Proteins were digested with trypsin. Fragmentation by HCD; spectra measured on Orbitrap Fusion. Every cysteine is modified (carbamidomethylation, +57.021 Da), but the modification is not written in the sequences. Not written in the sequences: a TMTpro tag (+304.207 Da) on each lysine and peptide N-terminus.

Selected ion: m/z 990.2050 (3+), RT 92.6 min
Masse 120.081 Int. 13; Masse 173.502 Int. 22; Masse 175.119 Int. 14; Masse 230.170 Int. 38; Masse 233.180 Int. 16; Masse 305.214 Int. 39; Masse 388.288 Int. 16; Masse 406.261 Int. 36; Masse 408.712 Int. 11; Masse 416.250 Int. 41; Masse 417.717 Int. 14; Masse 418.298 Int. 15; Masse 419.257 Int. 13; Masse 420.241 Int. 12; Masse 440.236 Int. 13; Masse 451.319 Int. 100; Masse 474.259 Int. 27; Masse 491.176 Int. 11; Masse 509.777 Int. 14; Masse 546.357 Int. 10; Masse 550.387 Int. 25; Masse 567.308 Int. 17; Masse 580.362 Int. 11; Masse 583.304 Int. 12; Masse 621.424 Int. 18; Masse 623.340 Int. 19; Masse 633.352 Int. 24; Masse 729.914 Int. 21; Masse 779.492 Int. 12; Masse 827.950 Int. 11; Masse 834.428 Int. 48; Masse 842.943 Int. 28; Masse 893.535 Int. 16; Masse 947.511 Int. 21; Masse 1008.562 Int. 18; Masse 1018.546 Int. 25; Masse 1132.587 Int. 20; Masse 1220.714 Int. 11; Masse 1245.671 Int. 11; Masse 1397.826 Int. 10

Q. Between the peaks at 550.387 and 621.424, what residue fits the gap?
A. Observed difference: 71.037. Matching residue: alanine (A). Residue mass: 71.037.

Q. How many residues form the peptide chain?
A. Its length is 22 residues.

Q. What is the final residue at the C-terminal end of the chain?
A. Residue: lysine (K).

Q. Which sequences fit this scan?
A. NVDSNLANLIM(+15.99)NEIVDNGTAVK 99%

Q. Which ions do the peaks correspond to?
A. y1 451.319, b5 834.428, intact tag 305.214, b7 1018.546, y2 550.387, b3 633.352, b6 947.511, b8 1132.587, y3 621.424, y7 1008.562, y6 893.535, b1 419.257, y5 779.492, b9 1245.671, y9 1220.714

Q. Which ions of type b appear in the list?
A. b1, b3, b5, b6, b7, b8 and b9.

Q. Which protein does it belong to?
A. Spastin (Spast, B2RYN7), residues 284 to 305; number of other genes with the same peptide: 1.

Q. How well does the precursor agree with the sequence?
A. The m/z calculates to 990.2017, so the error is +3.3 ppm.

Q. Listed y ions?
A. y1, y2, y3, y5, y6, y7 and y9.